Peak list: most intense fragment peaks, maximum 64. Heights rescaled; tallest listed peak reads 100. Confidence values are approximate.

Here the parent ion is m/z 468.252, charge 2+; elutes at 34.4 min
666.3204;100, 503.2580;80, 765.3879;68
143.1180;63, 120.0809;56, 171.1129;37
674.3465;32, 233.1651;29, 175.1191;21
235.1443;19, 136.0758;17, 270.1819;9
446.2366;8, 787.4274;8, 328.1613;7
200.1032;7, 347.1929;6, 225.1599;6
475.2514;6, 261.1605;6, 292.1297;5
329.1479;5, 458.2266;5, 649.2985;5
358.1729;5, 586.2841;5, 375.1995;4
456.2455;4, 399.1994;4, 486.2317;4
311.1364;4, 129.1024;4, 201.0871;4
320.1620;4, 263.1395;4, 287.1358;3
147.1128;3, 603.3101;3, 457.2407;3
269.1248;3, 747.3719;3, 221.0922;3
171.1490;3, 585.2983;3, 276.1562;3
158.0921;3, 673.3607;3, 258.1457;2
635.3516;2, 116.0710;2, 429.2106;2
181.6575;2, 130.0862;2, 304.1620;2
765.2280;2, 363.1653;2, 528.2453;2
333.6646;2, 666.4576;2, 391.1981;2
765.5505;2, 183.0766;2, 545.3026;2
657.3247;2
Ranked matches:
#1 AVVYGAAER: 0.99
Molecular formula: C41H66N12O13
Cleavages seen: 7 of 8
Order taken from the database: A1-V2
Peak annotations:
* 666.3204 = y6
* 503.2580 = y5
* 765.3879 = y7
* 143.1180 = a2
* 171.1129 = b2
* 175.1191 = y1
* 235.1443 = internal VY-28
* 136.0758 = immonium Y
* 270.1819 = b3
* 446.2366 = y4
* 200.1032 = internal GAA
* 292.1297 = internal YGA
* 329.1479 = internal GAAE
* 649.2985 = y6-17
* 358.1729 = y3-17
* 375.1995 = y3
* 486.2317 = y5-17
* 201.0871 = internal AE
* 320.1620 = internal VYG
* 263.1395 = internal VY
* 287.1358 = y2-17
* 221.0922 = internal YG
* 158.0921 = y1-17
* 429.2106 = y4-17
* 304.1620 = y2
* 363.1653 = internal YGAA
* 333.6646 = y6^2
* 391.1981 = internal VYGA
* 183.0766 = internal AE-18
Apparently also in the isolation window: FLAQQAEK (2+), giving y1 147.1128, b2 261.1605, y2 276.1562, y3 347.1929, y4 475.2514, y5 603.3101, y6 674.3465, y7 787.4274

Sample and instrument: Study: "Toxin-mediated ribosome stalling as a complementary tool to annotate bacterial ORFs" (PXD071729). The sample material stems from Mycobacterium tuberculosis H37Rv. Proteins were proteolysed with trypsin. Spectra were acquired on Orbitrap Eclipse.